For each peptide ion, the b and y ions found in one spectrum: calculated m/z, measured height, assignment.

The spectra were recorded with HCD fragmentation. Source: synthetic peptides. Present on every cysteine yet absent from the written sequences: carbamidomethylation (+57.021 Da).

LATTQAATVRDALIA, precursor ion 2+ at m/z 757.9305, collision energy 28
m/z 600.323 (I 1000) [b12++],
m/z 1000.579 (I 714) [y10+],
m/z 1312.722 (I 714) [b13+],
m/z 713.407 (I 571) [b14++],
m/z 929.541 (I 571) [y9+],
m/z 1128.637 (I 571) [y11+],
m/z 203.139 (I 428) [y2+],
m/z 586.320 (I 428) [b6+],
m/z 858.504 (I 428) [y8+],
m/z 1199.638 (I 428) [b12+],
m/z 185.128 (I 286) [b2+],
m/z 564.804 (I 286) [b11++],
m/z 656.865 (I 286) [b13++],
m/z 657.357 (I 286) [b7+],
m/z 658.388 (I 286) [y6+],
m/z 286.176 (I 143) [b3+]

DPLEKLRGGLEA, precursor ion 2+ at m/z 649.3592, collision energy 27
m/z 591.846 (I 1000) [y11++],
m/z 604.835 (I 110) [b11++],
m/z 843.505 (I 80) [y8+],
m/z 972.547 (I 80) [y9+],
m/z 543.319 (I 60) [y10++],
m/z 715.410 (I 60) [y7+],
m/z 455.214 (I 50) [b4+],
m/z 326.171 (I 40) [b3+],
m/z 540.314 (I 40) [b10++],
m/z 602.326 (I 40) [y6+],
m/z 213.087 (I 30) [b2+],
m/z 1085.631 (I 20) [y10+],
m/z 486.777 (I 10) [y9++],
m/z 852.494 (I 10) [b7+]

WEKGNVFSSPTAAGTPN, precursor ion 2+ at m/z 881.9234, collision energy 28
m/z 230.114 (I 1000) [y2+],
m/z 1533.733 (I 200) [b15+],
m/z 728.357 (I 70) [y8+],
m/z 1035.489 (I 70) [b9+],
m/z 331.161 (I 60) [y3+],
m/z 714.357 (I 60) [b6+],
m/z 861.425 (I 50) [b7+],
m/z 1375.664 (I 50) [b13+],
m/z 767.370 (I 40) [b15++],
m/z 948.457 (I 40) [b8+],
m/z 1304.627 (I 30) [b12+],
m/z 1432.686 (I 30) [b14+],
m/z 133.061 (I 20) [y1+],
m/z 316.129 (I 20) [b2+],
m/z 459.220 (I 20) [y5+],
m/z 615.289 (I 20) [b5+],
m/z 815.389 (I 20) [y9+],
m/z 1233.590 (I 20) [b11+],
m/z 530.257 (I 10) [y6+],
m/z 652.817 (I 10) [b12++],
m/z 688.336 (I 10) [b13++],
m/z 716.846 (I 10) [b14++],
m/z 1049.490 (I 10) [y11+]

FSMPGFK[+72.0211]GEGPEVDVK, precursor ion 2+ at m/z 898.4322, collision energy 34
m/z 929.457 (I 1000) [y9+],
m/z 246.181 (I 776) [y2+],
m/z 715.862 (I 738) [y13++],
m/z 147.113 (I 544) [y1+],
m/z 743.393 (I 524) [y7+],
m/z 1430.716 (I 514) [y13+],
m/z 1129.573 (I 468) [y10+],
m/z 235.108 (I 375) [b2+],
m/z 361.208 (I 375) [y3+],
m/z 1333.663 (I 360) [y12+],
m/z 460.277 (I 184) [y4+],
m/z 686.372 (I 181) [y6+],
m/z 1276.642 (I 144) [y11+],
m/z 872.436 (I 140) [y8+],
m/z 781.382 (I 78) [y14++]

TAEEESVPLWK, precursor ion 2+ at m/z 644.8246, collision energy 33
m/z 543.329 (I 1000) [y4+],
m/z 173.092 (I 480) [b2+],
m/z 333.192 (I 280) [y2+],
m/z 858.472 (I 200) [y7+],
m/z 147.113 (I 180) [y1+],
m/z 729.429 (I 180) [y6+],
m/z 987.515 (I 170) [y8+],
m/z 1116.557 (I 160) [y9+],
m/z 302.135 (I 140) [b3+],
m/z 642.397 (I 70) [y5+],
m/z 446.276 (I 50) [y3+],
m/z 431.177 (I 40) [b4+],
m/z 1187.594 (I 30) [y10+],
m/z 560.220 (I 20) [b5+]

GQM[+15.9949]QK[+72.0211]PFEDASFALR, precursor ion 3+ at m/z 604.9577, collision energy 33
m/z 779.405 (I 1000) [y7+],
m/z 593.341 (I 752) [y5+],
m/z 908.447 (I 704) [y8+],
m/z 175.119 (I 614) [y1+],
m/z 661.297 (I 577) [b5+],
m/z 664.378 (I 559) [y6+],
m/z 506.309 (I 351) [y4+],
m/z 1055.516 (I 290) [y9+],
m/z 461.181 (I 259) [b4+],
m/z 1152.568 (I 250) [y10+],
m/z 359.240 (I 246) [y3+],
m/z 333.123 (I 192) [b3+],
m/z 186.087 (I 174) [b2+],
m/z 288.203 (I 137) [y2+],
m/z 576.788 (I 122) [y10++],
m/z 331.152 (I 111) [b5++],
m/z 905.419 (I 46) [b7+],
m/z 758.350 (I 46) [b6+],
m/z 676.846 (I 39) [y11++],
m/z 763.335 (I 38) [b13++]

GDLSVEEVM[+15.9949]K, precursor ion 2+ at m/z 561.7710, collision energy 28
m/z 837.402 (I 1000) [y7+],
m/z 651.302 (I 790) [y5+],
m/z 750.370 (I 660) [y6+],
m/z 286.140 (I 220) [b3+],
m/z 373.172 (I 210) [b4+],
m/z 294.148 (I 200) [y2+],
m/z 522.259 (I 200) [y4+],
m/z 475.747 (I 130) [y8++],
m/z 393.217 (I 120) [y3+],
m/z 147.113 (I 90) [y1+],
m/z 173.056 (I 90) [b2+],
m/z 950.486 (I 70) [y8+],
m/z 375.689 (I 40) [y6++],
m/z 472.240 (I 40) [b5+],
m/z 419.205 (I 20) [y7++],
m/z 601.283 (I 20) [b6+],
m/z 829.394 (I 10) [b8+]

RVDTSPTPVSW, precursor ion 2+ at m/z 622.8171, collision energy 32
m/z 757.384 (I 1000) [b7+],
m/z 292.129 (I 950) [y2+],
m/z 953.505 (I 640) [b9+],
m/z 205.097 (I 620) [y1+],
m/z 1040.537 (I 290) [b10+],
m/z 488.250 (I 260) [y4+],
m/z 559.283 (I 200) [b5+],
m/z 371.204 (I 130) [b3+],
m/z 427.722 (I 100) [b8++],
m/z 472.251 (I 50) [b4+],
m/z 379.196 (I 30) [b7++],
m/z 854.437 (I 30) [b8+],
m/z 477.256 (I 20) [b9++],
m/z 520.772 (I 20) [b10++],
m/z 656.336 (I 20) [b6+],
m/z 686.351 (I 20) [y6+]

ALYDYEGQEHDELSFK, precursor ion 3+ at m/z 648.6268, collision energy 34
m/z 1189.548 (I 1000) [y10+],
m/z 185.128 (I 890) [b2+],
m/z 741.331 (I 856) [y12++],
m/z 595.278 (I 805) [y10++],
m/z 875.426 (I 735) [y7+],
m/z 381.213 (I 704) [y3+],
m/z 147.113 (I 690) [y1+],
m/z 798.844 (I 673) [y13++],
m/z 294.181 (I 644) [y2+],
m/z 1004.468 (I 583) [y8+],
m/z 880.376 (I 472) [y14++],
m/z 738.367 (I 461) [y6+],
m/z 659.799 (I 418) [y11++],
m/z 1318.591 (I 358) [y11+],
m/z 623.340 (I 348) [y5+],
m/z 494.297 (I 309) [y4+],
m/z 1481.654 (I 127) [y12+],
m/z 1132.527 (I 120) [y9+],
m/z 438.217 (I 73) [y7++],
m/z 1596.681 (I 64) [y13+],
m/z 348.192 (I 61) [b3+],
m/z 1450.576 (I 60) [b12+],
m/z 463.219 (I 59) [b4+],
m/z 502.738 (I 57) [y8++],
m/z 782.334 (I 44) [b13++],
m/z 566.767 (I 36) [y9++]

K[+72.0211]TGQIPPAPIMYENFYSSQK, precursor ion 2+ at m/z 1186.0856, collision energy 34
m/z 302.171 (I 1000) [b2+],
m/z 487.251 (I 743) [b4+],
m/z 1771.836 (I 445) [y15+],
m/z 612.299 (I 334) [y5+],
m/z 449.235 (I 309) [y4+],
m/z 147.113 (I 260) [y1+],
m/z 359.193 (I 256) [b3+],
m/z 873.410 (I 255) [y7+],
m/z 1506.693 (I 219) [y12+],
m/z 538.311 (I 185) [b10++],
m/z 759.367 (I 174) [y6+],
m/z 1002.453 (I 174) [y8+],
m/z 362.203 (I 167) [y3+]

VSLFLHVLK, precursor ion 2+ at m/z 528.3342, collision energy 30
m/z 756.477 (I 1000) [y6+],
m/z 956.593 (I 770) [y8+],
m/z 869.561 (I 630) [y7+],
m/z 609.408 (I 510) [y5+],
m/z 478.800 (I 440) [y8++],
m/z 435.284 (I 430) [y7++],
m/z 147.113 (I 410) [y1+],
m/z 187.108 (I 370) [b2+],
m/z 496.324 (I 280) [y4+],
m/z 697.403 (I 240) [b6+],
m/z 260.197 (I 180) [y2+],
m/z 378.742 (I 140) [y6++],
m/z 359.265 (I 110) [y3+],
m/z 796.472 (I 90) [b7+],
m/z 300.192 (I 50) [b3+]

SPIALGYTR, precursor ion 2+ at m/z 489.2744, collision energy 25
m/z 680.373 (I 1000) [y6+],
m/z 496.251 (I 870) [y4+],
m/z 609.336 (I 700) [y5+],
m/z 369.213 (I 490) [b4+],
m/z 445.758 (I 480) [y8++],
m/z 793.457 (I 370) [y7+],
m/z 185.092 (I 350) [b2+],
m/z 298.176 (I 330) [b3+],
m/z 482.297 (I 210) [b5+],
m/z 439.230 (I 90) [y3+],
m/z 397.232 (I 60) [y7++],
m/z 175.119 (I 30) [y1+],
m/z 276.167 (I 30) [y2+],
m/z 539.319 (I 30) [b6+],
m/z 305.171 (I 20) [y5++],
m/z 890.509 (I 10) [y8+]

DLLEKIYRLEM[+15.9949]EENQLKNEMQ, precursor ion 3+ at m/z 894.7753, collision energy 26
m/z 147.076 (I 1000) [y1+],
m/z 229.118 (I 333) [b2+],
m/z 1106.541 (I 292) [y17++],
m/z 960.972 (I 271) [b15++],
m/z 1042.493 (I 271) [y16++],
m/z 1017.514 (I 250) [b16++],
m/z 278.117 (I 229) [y2+],
m/z 649.297 (I 229) [y5+],
m/z 1268.625 (I 229) [b20++],
m/z 1171.062 (I 167) [y18++],
m/z 1203.104 (I 167) [b19++],
m/z 342.202 (I 146) [b3+],
m/z 896.943 (I 146) [b14++],
m/z 1004.483 (I 146) [y8+],
m/z 1081.562 (I 146) [b17++],
m/z 471.245 (I 125) [b4+],
m/z 516.298 (I 104) [b8++],
m/z 637.361 (I 104) [b10++],
m/z 762.381 (I 104) [y6+],
m/z 712.424 (I 83) [b6+],
m/z 775.400 (I 83) [b12++]

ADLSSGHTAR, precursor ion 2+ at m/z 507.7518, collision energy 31
m/z 715.348 (I 1000) [y7+],
m/z 628.316 (I 630) [y6+],
m/z 414.720 (I 620) [y8++],
m/z 358.178 (I 430) [y7++],
m/z 541.284 (I 340) [y5+],
m/z 472.233 (I 250) [y9++],
m/z 828.432 (I 210) [y8+],
m/z 187.071 (I 200) [b2+],
m/z 300.155 (I 160) [b3+],
m/z 314.662 (I 150) [y6++],
m/z 347.204 (I 140) [y3+],
m/z 484.263 (I 140) [y4+],
m/z 175.119 (I 110) [y1+],
m/z 387.187 (I 70) [b4+],
m/z 246.156 (I 60) [y2+],
m/z 943.459 (I 40) [y9+],
m/z 271.146 (I 30) [y5++],
m/z 668.300 (I 20) [b7+],
m/z 769.348 (I 20) [b8+]